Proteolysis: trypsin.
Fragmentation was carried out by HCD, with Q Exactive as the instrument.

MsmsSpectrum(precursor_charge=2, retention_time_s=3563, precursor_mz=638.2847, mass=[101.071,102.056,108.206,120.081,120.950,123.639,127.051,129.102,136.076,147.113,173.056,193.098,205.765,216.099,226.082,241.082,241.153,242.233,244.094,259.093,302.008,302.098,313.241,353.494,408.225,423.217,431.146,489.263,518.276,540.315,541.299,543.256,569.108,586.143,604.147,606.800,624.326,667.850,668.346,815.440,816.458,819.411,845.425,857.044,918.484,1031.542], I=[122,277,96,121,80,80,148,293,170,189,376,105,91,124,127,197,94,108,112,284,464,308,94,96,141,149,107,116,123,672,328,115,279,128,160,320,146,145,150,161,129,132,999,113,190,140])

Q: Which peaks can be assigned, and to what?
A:
m/z 102.06: imm(E)
m/z 129.10: y1-18
m/z 147.11: y1
m/z 173.06: b2
m/z 302.10: b3
m/z 423.22: y7^2
m/z 543.26: y9-18^2
m/z 845.43: y7

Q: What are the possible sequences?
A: GDEEPTEEEIK
Confidence: almost certain, 99%

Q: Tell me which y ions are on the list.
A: y1 and y7.

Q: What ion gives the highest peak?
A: The peak at m/z 845.425 is the ion y7, which here means the last 7 residues (PTEEEIK), charge 1+.

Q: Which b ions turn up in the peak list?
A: b2 and b3.

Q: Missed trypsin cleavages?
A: Count: 0.